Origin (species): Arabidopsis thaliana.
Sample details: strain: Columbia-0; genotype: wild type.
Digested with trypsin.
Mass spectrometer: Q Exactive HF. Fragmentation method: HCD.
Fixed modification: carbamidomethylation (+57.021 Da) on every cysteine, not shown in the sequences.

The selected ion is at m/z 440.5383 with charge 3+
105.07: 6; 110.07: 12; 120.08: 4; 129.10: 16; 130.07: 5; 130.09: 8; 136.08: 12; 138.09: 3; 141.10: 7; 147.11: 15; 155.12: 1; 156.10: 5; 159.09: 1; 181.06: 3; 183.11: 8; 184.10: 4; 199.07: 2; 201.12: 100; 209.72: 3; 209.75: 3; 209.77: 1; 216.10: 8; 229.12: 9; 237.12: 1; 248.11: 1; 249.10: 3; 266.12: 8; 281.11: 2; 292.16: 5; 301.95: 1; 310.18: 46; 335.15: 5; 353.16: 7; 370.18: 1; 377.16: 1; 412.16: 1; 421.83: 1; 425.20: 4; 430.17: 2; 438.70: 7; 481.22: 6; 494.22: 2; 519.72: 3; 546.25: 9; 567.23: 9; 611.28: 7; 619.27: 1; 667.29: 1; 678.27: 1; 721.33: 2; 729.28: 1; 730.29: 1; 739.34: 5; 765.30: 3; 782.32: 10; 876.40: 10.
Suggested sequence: DLSQHQWDYK
Conf.: very strong
PTMs: none
Formula: C59H82N16O19
Calculated mass: 1318.5942 Da
Precursor error: -0.9 ppm
Cleavages seen: 7 of 9
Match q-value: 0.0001
Fragment annotation: a2 (201.12), y2 (310.18), y1-H2O (129.10), y1 (147.11), immonium Y (136.08), immonium H (110.07), y6 (876.40), b2 (229.12), y8²⁺ (546.25), internal-HQWD (567.23), y1-NH3 (130.09), internal-SQ (216.10), internal-QH (266.12), y6²⁺ (438.70), y4 (611.28), internal-SQH (353.16), internal-SQHQ (481.22), y5 (739.34), y2-H2O (292.16), internal-SQH-H2O (335.15), y3 (425.20), internal-QWD (430.17), y7-NH3²⁺ (494.22), y5-H2O (721.33), immonium W (159.09)